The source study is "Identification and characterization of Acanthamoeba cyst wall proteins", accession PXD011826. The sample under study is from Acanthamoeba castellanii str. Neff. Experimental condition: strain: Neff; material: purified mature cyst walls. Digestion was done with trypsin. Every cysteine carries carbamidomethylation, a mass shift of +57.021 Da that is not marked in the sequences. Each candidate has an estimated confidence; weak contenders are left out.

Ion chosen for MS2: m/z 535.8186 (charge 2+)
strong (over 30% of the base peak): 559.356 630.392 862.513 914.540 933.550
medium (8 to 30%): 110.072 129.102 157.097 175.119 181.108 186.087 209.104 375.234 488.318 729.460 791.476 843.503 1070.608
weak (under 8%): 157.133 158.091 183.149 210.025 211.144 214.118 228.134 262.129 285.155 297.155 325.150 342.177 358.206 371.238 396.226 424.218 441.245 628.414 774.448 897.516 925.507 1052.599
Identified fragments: [(175.119, "y1"), (375.234, "y3"), (488.318, "y4"), (559.356, "y5"), (630.392, "y6"), (729.460, "y7"), (843.503, "y8"), (914.540, "y9"), (157.097, "b2"), (228.134, "b3"), (342.177, "b4"), (441.245, "b5"), (158.091, "y1-NH3"), (358.206, "y3-NH3"), (897.516, "y9-NH3"), (325.150, "b4-NH3"), (424.218, "b5-NH3"), (129.102, "a2"), (186.087, "internal AN"), (214.118, "internal NV"), (285.155, "internal VAN")]
Best match: GVANVAAISLR
Confidence in the match: firm, 99%
Molecular formula: C46H83N15O14 | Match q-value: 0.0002 | Order taken from the database: G1-V2, S9-L10
Apparently also in the isolation window: HAAYLNLLR, 2+, precursor 535.81. Ions: b2 209.104, y5 628.414, y6 791.476, y7 862.513, y8 933.550